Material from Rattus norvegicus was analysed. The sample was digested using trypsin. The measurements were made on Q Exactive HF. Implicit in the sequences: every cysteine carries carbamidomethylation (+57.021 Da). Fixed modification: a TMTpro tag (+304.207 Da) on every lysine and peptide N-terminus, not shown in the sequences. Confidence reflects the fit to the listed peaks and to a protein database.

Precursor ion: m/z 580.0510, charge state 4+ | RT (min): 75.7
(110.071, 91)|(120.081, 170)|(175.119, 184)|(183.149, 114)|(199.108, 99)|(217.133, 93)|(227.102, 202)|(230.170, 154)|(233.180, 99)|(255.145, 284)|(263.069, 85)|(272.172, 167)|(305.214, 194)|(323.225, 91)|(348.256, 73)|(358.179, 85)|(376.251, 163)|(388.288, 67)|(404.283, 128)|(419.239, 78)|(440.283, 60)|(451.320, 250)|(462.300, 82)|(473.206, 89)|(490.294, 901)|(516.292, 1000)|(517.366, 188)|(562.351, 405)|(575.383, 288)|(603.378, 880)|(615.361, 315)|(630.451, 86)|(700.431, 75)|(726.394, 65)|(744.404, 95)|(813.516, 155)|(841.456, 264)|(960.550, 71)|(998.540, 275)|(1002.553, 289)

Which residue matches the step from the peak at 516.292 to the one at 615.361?
gap=99.069; residue=valine (V); residue mass=99.068

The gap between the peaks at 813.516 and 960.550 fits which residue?
A difference of 147.034 is observed; it matches methionine (M) with oxidation, residue mass 147.035.

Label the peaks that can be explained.
y(1) +R = 175.119, y(2) +P = 272.172, y(3) +F = 419.239, y(4) +P = 516.292, y(5) +V = 615.361, y(6) +E = 744.404, y(7) +P = 841.456, b(1) +A = 376.251, b(2) +N = 490.294, b(3) +I = 603.378, b(4) +P = 700.431, b(5) +I = 813.516, b(6) +M[Oxidation] = 960.550, y(2)-NH3 = 255.145, y(6)-H2O = 726.394, a(1) = 348.256, a(2) = 462.300, a(3) = 575.383, internal PE-CO = 199.108, internal PE = 227.102, internal M[Oxidation]D = 263.069, internal PIM[Oxidation] = 358.179, internal PIM[Oxidation]D = 473.206, imm F = 120.081, tag ion = 305.214

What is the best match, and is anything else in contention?
#1 ANIPIM[Oxidation]DTGENPEVPFPR	confident

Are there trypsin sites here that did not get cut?
None were missed.

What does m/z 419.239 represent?
The peak at m/z 419.239 belongs to y(3), i.e. the last 3 residues (FPR), charge 1+.

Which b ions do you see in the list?
b1, b2, b3, b4, b5 and b6.